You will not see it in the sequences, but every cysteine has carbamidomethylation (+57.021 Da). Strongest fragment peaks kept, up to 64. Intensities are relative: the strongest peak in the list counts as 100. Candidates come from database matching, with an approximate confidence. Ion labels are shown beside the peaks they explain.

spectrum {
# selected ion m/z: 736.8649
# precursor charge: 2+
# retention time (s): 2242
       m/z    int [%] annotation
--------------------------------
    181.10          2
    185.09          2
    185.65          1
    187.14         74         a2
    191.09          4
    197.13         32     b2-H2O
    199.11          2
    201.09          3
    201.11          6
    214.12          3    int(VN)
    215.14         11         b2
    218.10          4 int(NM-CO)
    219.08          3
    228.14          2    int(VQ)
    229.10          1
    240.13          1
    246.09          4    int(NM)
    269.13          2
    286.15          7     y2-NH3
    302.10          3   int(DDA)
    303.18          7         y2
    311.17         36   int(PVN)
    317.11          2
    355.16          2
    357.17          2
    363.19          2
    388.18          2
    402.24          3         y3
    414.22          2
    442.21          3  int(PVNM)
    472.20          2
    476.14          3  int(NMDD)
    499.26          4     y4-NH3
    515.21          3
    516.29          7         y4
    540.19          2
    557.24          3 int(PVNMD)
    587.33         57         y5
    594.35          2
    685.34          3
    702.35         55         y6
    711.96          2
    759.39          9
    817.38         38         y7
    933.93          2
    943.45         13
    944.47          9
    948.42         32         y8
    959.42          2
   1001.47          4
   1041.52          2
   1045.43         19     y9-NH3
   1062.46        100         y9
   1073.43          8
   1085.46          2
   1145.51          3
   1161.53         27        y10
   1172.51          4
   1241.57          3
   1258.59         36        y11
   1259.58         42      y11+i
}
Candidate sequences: {"TIPVNMDDANVQR": "99%"}
Modifications: none; Chemical formula: C60H101N19O22S; Calculated mass: 1471.7089 Da; Matched intensity: 84%; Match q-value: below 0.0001; Source protein: Uncharacterized protein (LMXM_26_1120, E9AY91); Location: 20-32; Species: Leishmania mexicana

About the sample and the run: The material is from Leishmania mexicana MHOM/GT/2001/U1103. Experimental condition: strain: MHOM/GT/2001/U1103 Cas9 T7; material: flagellar skeletons (axonemes) of promastigotes; genotype: parental (Cas9 T7); extract: detergent- and salt-insoluble flagellar skeleton fraction. Cleaved with trypsin. Instrument: Q Exactive (fragmentation by HCD).